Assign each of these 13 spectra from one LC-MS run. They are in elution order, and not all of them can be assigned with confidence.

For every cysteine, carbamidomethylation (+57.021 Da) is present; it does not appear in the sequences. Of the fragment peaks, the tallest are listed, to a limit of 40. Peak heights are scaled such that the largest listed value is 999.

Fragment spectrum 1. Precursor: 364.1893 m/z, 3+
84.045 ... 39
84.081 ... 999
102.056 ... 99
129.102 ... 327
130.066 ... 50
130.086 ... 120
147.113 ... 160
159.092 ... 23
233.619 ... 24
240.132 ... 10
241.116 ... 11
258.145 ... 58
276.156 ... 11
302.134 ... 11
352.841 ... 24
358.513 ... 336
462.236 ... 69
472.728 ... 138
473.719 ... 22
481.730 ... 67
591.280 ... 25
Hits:
* KENKEWEK: very strong, 99%
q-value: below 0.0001
Order not shown by the fragments: N3-K4
Explained peaks: 84.081 -> imm(K-NH3), 358.513 -> prec-NH3+++, 129.102 -> y1-H2O, 147.113 -> y1, 472.728 -> b7++, 130.086 -> y1-NH3, 102.056 -> imm(E), 462.236 -> y3, 481.730 -> y7++, 258.145 -> b2, 84.045 -> imm(E-H2O), 591.280 -> y4, 159.092 -> imm(W), 241.116 -> b2-NH3, 276.156 -> y2, 240.132 -> b2-H2O

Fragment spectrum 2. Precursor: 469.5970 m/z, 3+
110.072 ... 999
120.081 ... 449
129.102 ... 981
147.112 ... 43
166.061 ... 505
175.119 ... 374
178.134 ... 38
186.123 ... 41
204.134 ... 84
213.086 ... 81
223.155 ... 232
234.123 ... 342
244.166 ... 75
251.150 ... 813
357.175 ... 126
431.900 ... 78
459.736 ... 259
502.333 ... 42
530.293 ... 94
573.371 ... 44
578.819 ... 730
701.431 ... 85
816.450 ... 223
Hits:
* LHPDKDQATLLR: very strong, 99%
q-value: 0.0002
Order not shown by the fragments: D4-K5, T9-L11
Explained peaks: 110.072 -> imm(H), 251.150 -> b2, 578.819 -> y10++, 175.119 -> y1, 223.155 -> a2, 816.450 -> y7, 530.293 -> y9++, 701.431 -> y6, 213.086 -> int. PD, 431.900 -> y11+++, 573.371 -> y5, 502.333 -> y4

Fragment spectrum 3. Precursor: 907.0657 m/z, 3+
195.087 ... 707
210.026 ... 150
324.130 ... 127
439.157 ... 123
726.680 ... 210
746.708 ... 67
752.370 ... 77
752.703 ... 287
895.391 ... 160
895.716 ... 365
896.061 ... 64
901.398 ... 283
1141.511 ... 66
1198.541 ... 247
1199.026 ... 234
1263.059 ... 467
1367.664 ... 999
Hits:
* GHEDYQEINGERHDFSDLTEAEK: weak, 60%
Explained peaks: 195.087 -> b2, 1263.059 -> y21++, 901.398 -> prec-NH3+++, 1198.541 -> y20++, 324.130 -> b3, 439.157 -> b4

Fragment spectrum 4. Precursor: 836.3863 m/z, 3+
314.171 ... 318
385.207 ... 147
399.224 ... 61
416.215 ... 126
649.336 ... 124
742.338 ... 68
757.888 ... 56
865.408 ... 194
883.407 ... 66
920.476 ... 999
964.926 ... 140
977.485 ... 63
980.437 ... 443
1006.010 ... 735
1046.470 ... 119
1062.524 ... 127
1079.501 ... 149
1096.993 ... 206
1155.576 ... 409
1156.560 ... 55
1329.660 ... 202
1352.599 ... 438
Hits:
* ADKTYYWNLGSEVDTDKQMDK: strong, 90%
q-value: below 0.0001
Order not shown by the fragments: A1-K3, W7-L9, G10-E12, T15-D16, K17-K21
Explained peaks: 980.437 -> y8, 1352.599 -> y12, 1096.993 -> y18++, 865.408 -> y7, 1079.501 -> y9, 964.926 -> y16++, 416.215 -> b4, 649.336 -> y5, 1046.470 -> y17++, 742.338 -> b6, 883.407 -> y15++

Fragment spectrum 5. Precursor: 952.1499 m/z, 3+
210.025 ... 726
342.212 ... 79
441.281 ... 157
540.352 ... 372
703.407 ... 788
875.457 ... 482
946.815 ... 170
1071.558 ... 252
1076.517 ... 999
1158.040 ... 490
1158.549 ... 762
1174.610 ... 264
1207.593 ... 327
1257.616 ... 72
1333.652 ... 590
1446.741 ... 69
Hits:
* KGGVVVYPTDSAYALGCQIGDKSAIER: strong, 90%
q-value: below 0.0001
Order not shown by the fragments: K1-V4, P8-A12, Y13-A14, G16-I19, G20-D21, K22-R27
Explained peaks: 1076.517 -> b21++, 703.407 -> b7, 1158.549 -> y21++ isotope, 1333.652 -> y12, 1158.040 -> y21++, 875.457 -> y8, 540.352 -> b6, 1207.593 -> y22++, 1174.610 -> b12, 441.281 -> b5, 342.212 -> b4, 1446.741 -> y13

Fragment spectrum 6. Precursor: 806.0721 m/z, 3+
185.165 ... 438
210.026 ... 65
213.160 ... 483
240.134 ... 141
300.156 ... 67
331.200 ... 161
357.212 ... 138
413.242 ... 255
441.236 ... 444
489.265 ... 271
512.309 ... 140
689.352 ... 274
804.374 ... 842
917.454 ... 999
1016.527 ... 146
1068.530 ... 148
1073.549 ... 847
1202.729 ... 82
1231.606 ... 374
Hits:
* VLAEVSPSSESVSAGVIDAEVQDK: strong, 90%
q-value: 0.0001
Order not shown by the fragments: V1-L2, A3-E4, S6-V12, S13-A14, A19-E20, V21-K24
Explained peaks: 917.454 -> y8, 1073.549 -> y10, 804.374 -> y7, 213.160 -> b2, 185.165 -> a2, 1231.606 -> y12, 689.352 -> y6, 489.265 -> y4, 413.242 -> b4, 1068.530 -> b11-H2O, 1016.527 -> y9, 512.309 -> b5, 300.156 -> int. AEV

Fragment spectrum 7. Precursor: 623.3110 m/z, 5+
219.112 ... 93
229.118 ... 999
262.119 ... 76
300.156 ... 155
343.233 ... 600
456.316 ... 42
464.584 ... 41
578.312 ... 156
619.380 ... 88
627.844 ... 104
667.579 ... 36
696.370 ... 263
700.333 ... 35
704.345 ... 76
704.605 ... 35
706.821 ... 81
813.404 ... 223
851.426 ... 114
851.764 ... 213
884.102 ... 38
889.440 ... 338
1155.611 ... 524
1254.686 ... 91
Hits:
* VEAFNNAQDHFVSYVHVGAAAEHYLPVK: strong, 90%
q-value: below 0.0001
Order not shown by the fragments: V1-E2, A7-V15, G18-H23, P26-K28
Explained peaks: 229.118 -> b2, 343.233 -> y3, 1155.611 -> y11, 889.440 -> y24+++, 696.370 -> y13++, 813.404 -> y22+++, 851.764 -> y23+++ isotope, 578.312 -> y11++, 300.156 -> b3, 851.426 -> y23+++, 627.844 -> y12++, 219.112 -> int. AF, 1254.686 -> y12, 619.380 -> y5, 262.119 -> int. FN, 456.316 -> y4, 464.584 -> y13+++

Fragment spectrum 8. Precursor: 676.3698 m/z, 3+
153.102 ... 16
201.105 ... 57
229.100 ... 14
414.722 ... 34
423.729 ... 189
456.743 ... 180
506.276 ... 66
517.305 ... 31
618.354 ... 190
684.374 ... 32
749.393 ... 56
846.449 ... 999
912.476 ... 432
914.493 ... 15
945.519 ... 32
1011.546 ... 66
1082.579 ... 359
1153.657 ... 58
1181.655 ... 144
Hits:
* ALREDVLDVAVPMTATVAR: strong, 90%
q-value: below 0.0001
Order not shown by the fragments: A1-V6, L7-D8, A15-R19
Explained peaks: 846.449 -> y8, 912.476 -> b8, 1082.579 -> b10, 618.354 -> y6, 423.729 -> y8++, 456.743 -> b8++, 1181.655 -> b11, 506.276 -> b9++, 1011.546 -> b9, 1153.657 -> a11, 201.105 -> int. PM-CO, 749.393 -> y7, 414.722 -> y8-H2O++, 945.519 -> y9, 684.374 -> b6, 517.305 -> y5, 229.100 -> int. PM

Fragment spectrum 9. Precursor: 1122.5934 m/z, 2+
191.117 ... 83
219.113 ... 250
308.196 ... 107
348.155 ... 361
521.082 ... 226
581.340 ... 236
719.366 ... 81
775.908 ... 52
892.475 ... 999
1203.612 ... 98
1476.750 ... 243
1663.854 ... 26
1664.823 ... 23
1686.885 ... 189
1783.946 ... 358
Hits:
* AFELPPLPYAHDALQPHISK: strong, 90%
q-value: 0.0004
Order not shown by the fragments: A1-F2, P6-L7, P8-Q15, P16-K20
Explained peaks: 892.475 -> y16++, 348.155 -> b3, 1783.946 -> y16, 219.113 -> b2, 1476.750 -> y13, 581.340 -> y5, 1686.885 -> y15, 308.196 -> int. LPP, 191.117 -> a2, 1663.854 -> b15

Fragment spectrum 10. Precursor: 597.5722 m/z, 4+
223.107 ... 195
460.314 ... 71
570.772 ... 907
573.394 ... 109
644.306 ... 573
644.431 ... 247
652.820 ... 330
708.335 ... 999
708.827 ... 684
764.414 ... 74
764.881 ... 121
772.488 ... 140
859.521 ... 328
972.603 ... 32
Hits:
* RKERPQDDDFQLSQALSLLK: strong, 90%
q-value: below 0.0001
Order not shown by the fragments: R1-D9, S17-K20
Explained peaks: 708.335 -> b11++, 570.772 -> b9++, 644.306 -> b10++, 859.521 -> y8, 644.431 -> y6, 772.488 -> y7, 764.881 -> b12++, 573.394 -> y5, 460.314 -> y4, 972.603 -> y9

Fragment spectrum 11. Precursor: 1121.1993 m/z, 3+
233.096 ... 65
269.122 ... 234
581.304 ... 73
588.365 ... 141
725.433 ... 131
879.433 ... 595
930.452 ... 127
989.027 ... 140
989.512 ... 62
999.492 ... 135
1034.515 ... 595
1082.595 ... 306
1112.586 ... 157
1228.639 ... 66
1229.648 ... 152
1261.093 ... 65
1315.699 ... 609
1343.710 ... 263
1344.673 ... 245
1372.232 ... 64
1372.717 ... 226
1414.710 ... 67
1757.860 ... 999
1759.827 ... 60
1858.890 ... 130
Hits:
* MEPGNAQLSMTVLMTPDMANFSGNVHGGTLLK: strong, 90%
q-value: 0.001
Order not shown by the fragments: M1-E2, P3-L8, S9-M14, P16-A19, S22-V25, G27-K32
Explained peaks: 1757.860 -> y17, 1034.515 -> y30+++, 879.433 -> y17++, 1082.595 -> y11, 1343.710 -> y13, 269.122 -> int. PGN, 1229.648 -> y12, 588.365 -> y6, 725.433 -> y7, 1858.890 -> y18, 581.304 -> int. PGNAQL, 1261.093 -> y24++, 233.096 -> a2

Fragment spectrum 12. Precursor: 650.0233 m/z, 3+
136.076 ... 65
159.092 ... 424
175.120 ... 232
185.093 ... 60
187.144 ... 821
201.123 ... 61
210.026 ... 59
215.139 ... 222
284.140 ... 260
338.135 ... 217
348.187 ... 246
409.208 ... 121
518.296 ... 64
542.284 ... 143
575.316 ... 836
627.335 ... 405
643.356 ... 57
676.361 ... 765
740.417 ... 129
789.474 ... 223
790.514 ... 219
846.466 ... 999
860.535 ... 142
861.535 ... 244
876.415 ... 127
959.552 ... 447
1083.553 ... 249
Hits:
* TTAAFTPWILGLTGGIGSGK: strong, 90%
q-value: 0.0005
Order not shown by the fragments: T1-W8, G11-L12, G15-I16, G17-K20
Explained peaks: 846.466 -> y10, 575.316 -> y7, 187.144 -> int. LT-CO, 676.361 -> y8, 959.552 -> y11, 159.092 -> imm(W), 284.140 -> int. PW, 348.187 -> y4, 215.139 -> int. LT, 876.415 -> b8, 518.296 -> y6, 185.093 -> b2-H2O

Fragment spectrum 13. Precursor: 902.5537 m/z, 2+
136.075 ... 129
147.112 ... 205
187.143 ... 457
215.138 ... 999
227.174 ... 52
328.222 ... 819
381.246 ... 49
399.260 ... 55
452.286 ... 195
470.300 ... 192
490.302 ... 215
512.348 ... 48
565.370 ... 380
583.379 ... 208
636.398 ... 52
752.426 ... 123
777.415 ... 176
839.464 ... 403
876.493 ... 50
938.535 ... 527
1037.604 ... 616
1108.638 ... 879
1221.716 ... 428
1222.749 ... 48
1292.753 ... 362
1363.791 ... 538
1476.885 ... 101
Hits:
* TILIAALAVVSYVMVLK: very strong, 99%
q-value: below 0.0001
Order not shown by the fragments: T1-I2, Y12-V13, M14-L16
Explained peaks: 215.138 -> b2, 1108.638 -> y10, 328.222 -> b3, 1037.604 -> y9, 1363.791 -> y13, 938.535 -> y8, 187.143 -> a2, 1221.716 -> y11, 839.464 -> y7, 565.370 -> b6-H2O, 1292.753 -> y12, 490.302 -> y4, 583.379 -> b6, 147.112 -> y1, 136.075 -> imm(Y), 752.426 -> y6, 1476.885 -> y14, 227.174 -> int. IL, 512.348 -> b5

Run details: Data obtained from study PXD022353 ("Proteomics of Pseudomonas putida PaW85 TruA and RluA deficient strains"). The origin of the sample is Pseudomonas putida KT2440. Recorded for this sample: strain: PaW85 (KT2440 isogenic); material: whole cells; genotype: wild type; medium: M9 glucose + casamino acids; time: mid-log phase. The proteins had been digested by trypsin. Instrument used: LTQ Orbitrap XL.